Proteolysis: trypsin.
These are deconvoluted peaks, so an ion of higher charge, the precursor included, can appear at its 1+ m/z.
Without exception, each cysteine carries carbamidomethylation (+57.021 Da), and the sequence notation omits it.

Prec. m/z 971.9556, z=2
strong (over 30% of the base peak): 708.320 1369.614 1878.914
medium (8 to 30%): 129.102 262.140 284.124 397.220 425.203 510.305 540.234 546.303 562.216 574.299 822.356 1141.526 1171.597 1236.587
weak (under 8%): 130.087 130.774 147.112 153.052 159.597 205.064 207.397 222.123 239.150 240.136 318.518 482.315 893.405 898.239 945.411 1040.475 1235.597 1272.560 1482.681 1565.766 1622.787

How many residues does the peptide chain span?
17 residues.

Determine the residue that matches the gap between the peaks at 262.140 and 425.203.
That is a gap of 163.063, so it matches tyrosine (Y) (residue mass 163.063).

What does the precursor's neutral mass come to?
The expression (m/z − 1.00728) × 2 evaluates to 1941.897 Da.

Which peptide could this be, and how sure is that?
KQGM[+15.9949]LPMTFANPADYDK [firm]

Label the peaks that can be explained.
129.102 = y1-H2O; 130.087 = y1-NH3; 147.112 = y1; 205.064 = internal GM[+15.9949]; 239.150 = b2-H2O; 240.136 = b2-NH3; 262.140 = y2; 284.124 = internal PAD; 397.220 = b4-CH4SO; 425.203 = y3; 510.305 = b5-CH4SO; 540.234 = y4; 562.216 = internal PADYD; 574.299 = b5; 708.320 = y6; 822.356 = y7; 893.405 = y8; 1040.475 = y9; 1141.526 = y10; 1171.597 = b11-CH4SO; 1235.597 = b11; 1272.560 = y11; 1369.614 = y12; 1482.681 = y13

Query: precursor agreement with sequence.
Against the calculated m/z of 971.9555, the error is +0.1 ppm.

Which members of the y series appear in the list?
y1, y2, y3, y4, y6, y7, y8, y9, y10, y11, y12 and y13.

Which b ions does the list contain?
b5 and b11.

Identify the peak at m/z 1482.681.
Peak at m/z 1482.681, assigned y13: the last 13 residues (LPMTFANPADYDK), charge 1+.